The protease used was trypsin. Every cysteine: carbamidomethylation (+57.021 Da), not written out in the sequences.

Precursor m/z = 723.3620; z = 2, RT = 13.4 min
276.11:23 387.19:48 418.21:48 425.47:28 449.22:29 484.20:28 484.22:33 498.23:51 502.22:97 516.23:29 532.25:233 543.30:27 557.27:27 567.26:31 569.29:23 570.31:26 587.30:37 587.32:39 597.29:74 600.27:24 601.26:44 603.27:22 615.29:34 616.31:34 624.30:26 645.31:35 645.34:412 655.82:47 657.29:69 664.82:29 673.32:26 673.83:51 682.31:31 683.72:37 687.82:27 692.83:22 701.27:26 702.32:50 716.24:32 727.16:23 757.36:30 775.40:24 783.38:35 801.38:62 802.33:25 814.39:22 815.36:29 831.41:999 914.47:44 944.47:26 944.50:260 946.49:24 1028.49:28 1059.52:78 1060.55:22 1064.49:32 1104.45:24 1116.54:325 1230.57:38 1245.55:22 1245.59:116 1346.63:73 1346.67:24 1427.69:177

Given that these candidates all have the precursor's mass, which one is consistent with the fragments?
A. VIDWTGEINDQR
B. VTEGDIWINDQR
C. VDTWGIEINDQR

Option B: VTEGDIWINDQR. Matched b and y ion counts: 8 for A, 16 for B and 11 for C.

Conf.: confident
Annotation:
418.21 → y3 +DQR
532.25 → y4 +N
645.34 → y5 +I
831.41 → y6 +W
944.50 → y7 +I
1059.52 → y8 +D
1116.54 → y9 +G
1245.59 → y10 +E
1346.63 → y11 +T
673.83 → y11++
387.19 → b4
502.22 → b5 +D
615.29 → b6 +I
801.38 → b7 +W
914.47 → b8 +I
1028.49 → b9 +N
814.39 → y6-NH3
664.82 → y11-H2O++
484.20 → b5-H2O
597.29 → b6-H2O
783.38 → b7-H2O
587.30 → a6